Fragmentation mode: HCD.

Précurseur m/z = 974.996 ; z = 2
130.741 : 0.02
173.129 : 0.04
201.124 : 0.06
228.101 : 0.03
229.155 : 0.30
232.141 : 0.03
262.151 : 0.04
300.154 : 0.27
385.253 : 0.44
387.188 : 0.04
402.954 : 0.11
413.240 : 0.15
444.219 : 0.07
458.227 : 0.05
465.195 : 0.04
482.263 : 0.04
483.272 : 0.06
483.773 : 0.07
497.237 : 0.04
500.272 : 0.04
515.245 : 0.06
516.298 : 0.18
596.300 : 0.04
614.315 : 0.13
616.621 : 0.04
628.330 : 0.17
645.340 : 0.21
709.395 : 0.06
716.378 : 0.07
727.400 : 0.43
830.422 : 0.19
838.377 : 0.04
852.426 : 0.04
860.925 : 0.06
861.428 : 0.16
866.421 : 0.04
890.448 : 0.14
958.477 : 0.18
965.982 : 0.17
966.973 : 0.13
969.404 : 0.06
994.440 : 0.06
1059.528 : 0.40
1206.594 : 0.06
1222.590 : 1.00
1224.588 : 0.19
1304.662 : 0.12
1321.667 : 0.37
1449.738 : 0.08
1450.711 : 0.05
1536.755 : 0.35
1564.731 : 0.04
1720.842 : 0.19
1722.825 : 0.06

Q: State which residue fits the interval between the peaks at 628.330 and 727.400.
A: With a residue mass of 99.068, valine (V) matches the gap of 99.070.

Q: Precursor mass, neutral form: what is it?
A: The value is 1947.977 Da, the product of (m/z − 1.00728) and 2.

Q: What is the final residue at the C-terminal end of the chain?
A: L/I, that is, leucine or isoleucine.

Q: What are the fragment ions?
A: 173.129 int IS-28, 201.124 int IS, 229.155 y2, 300.154 b3, 385.253 y3, 387.188 int ADIS, 413.240 b4, 482.263 b5-18, 500.272 b5, 516.298 y4, 628.330 b6, 645.340 y5, 709.395 b7-18, 716.378 y6, 727.400 b7, 830.422 y7, 860.925 b15^2, 958.477 y8, 965.982 precursor-18^2, 1059.528 y9, 1222.590 y10, 1304.662 b12, 1321.667 y11, 1449.738 y12, 1536.755 y13, 1564.731 b14, 1720.842 b15

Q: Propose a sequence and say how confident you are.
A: IADISQVYTQNAEMRPL
Confidence: 0.99